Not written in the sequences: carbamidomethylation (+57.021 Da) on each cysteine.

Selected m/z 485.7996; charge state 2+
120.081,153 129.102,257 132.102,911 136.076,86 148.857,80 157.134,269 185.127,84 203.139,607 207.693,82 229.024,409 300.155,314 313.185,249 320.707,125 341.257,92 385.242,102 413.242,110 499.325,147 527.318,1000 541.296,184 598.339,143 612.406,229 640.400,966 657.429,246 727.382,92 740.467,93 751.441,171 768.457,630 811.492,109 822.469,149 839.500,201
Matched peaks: 132.102 y1, 185.127 y2-H2O, 203.139 y2, 300.155 int LDA, 313.185 y3-H2O, 320.707 b6++, 341.257 b3, 413.242 int LDAL, 499.325 a5, 527.318 b5, 612.406 a6, 640.400 b6, 740.467 a7, 751.441 b7-NH3, 768.457 b7, 822.469 b8-NH3, 839.500 b8
Hits: {"KVLDALQAI": 0.99}
Chemical formula: C44H79N11O13
Calculated monoisotopic mass: 969.5859 Da
Matched intensity: 73%
Cleavages seen: 5 of 8
Source protein: Carbonic anhydrase 1 (CA1, P00915)
Position in protein: 160-168
Residues the ladder does not order: K1-L3, D4-A5

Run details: Sampled organism(s): Homo sapiens. Experimental condition: material: frontal cortex; clinical group: Alzheimer's disease. The proteins underwent Lys-N digestion. Instrument and fragmentation method: Orbitrap Eclipse, HCD.